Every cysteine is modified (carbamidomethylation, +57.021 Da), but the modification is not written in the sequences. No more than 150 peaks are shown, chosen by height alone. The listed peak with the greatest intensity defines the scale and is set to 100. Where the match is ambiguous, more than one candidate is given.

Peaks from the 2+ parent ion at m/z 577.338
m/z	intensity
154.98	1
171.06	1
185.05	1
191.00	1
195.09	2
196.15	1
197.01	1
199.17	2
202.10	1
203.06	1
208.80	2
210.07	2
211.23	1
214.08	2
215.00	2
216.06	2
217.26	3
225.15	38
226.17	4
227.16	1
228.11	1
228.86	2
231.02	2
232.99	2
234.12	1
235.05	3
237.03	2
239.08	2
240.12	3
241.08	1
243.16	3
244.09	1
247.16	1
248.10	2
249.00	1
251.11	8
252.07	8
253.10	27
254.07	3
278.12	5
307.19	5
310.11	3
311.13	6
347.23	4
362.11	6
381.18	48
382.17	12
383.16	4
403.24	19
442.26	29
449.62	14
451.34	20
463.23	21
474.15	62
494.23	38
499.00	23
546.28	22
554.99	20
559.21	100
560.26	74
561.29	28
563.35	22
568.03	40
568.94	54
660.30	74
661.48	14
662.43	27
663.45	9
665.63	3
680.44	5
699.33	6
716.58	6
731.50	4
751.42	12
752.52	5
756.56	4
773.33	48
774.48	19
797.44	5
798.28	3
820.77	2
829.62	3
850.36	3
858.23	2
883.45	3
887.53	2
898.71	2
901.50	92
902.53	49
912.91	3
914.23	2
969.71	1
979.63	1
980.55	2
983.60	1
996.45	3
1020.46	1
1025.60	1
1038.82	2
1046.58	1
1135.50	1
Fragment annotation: y3 = 403.24, y4 = 474.15, y6 = 660.30, y7 = 773.33, y8 = 901.50, y8²⁺ = 451.34, b2 = 253.10, b3 = 381.18, b4 = 494.23, b6 = 680.44, b7 = 751.42, y8-H2O = 883.45, y8-H2O²⁺ = 442.26, y9-H2O = 996.45, b2-H2O = 235.05, b5-H2O = 563.35, b6-H2O = 662.43, a2 = 225.15, precursor-H2O²⁺ = 568.03, b3 13C = 382.17, y6 13C = 661.48, b6-H2O 13C = 663.45, b7 13C = 752.52, y7 13C = 774.48, y8 13C = 902.53
Sequences that fit:
#1 [Delta:H(2)C(2)]-LIQLSVANNR [good]
Calculated monoisotopic mass: 1152.6615 Da; Matched intensity: 58%; Backbone bonds with an ion: 5 of 9; Taxon: Homo sapiens; Precursor neutral mass: 1152.661 Da

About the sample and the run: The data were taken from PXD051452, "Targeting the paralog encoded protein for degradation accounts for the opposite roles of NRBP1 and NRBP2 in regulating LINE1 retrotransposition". Derived from Homo sapiens. Recorded for this sample: strain: MCF-7; material: cells; extract: immunoprecipitate, in-gel trypsin digest. The digest was prepared with trypsin. MS2 resolution: low (0.5 m/z tolerance).